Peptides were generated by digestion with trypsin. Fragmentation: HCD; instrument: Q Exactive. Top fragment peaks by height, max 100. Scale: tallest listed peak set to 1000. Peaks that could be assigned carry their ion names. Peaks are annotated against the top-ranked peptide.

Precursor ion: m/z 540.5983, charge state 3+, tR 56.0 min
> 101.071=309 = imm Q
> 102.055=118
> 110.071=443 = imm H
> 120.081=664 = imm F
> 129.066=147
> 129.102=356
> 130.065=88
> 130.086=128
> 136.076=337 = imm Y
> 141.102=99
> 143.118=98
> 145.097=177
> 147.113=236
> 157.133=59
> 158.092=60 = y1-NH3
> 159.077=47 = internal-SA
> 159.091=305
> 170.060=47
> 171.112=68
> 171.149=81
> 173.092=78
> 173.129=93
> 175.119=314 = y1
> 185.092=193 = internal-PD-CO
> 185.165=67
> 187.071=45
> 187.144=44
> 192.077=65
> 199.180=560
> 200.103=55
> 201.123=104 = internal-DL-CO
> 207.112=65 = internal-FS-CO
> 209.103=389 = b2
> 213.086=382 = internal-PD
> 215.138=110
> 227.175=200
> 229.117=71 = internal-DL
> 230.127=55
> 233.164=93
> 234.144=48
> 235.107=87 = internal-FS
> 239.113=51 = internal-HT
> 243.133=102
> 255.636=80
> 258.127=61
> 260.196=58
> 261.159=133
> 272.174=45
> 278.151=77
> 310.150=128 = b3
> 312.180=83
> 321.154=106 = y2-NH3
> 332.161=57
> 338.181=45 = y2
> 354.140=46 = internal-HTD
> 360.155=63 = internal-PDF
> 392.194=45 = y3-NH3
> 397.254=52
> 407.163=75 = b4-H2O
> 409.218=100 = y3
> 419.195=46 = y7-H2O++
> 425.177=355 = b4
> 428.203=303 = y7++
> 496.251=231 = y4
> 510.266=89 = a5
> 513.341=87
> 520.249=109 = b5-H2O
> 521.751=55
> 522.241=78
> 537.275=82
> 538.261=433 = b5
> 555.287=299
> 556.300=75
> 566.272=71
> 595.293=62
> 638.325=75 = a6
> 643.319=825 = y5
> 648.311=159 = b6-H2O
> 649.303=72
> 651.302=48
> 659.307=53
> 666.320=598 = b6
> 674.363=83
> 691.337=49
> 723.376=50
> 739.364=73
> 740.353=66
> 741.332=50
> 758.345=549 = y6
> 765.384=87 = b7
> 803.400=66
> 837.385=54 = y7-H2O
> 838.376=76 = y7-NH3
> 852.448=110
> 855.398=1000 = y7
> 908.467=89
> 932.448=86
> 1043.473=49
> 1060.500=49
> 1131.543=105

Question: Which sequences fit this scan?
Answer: AHTDLQVPDFSAYR (99%)

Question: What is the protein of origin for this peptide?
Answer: Cytochrome b-c1 complex subunit Rieske, mitochondrial (RFeSP, Q9VQ29), residues 36 to 49 (not unique: other genes encoding it, 1).

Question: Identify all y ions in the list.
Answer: y1, y2, y3, y4, y5, y6 and y7.

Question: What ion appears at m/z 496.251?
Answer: The signal at m/z 496.251 corresponds to y4, namely the last 4 residues (SAYR), charge 1+.

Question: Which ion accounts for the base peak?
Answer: The peak at m/z 855.398 is the ion y7, which here means the last 7 residues (PDFSAYR), charge 1+.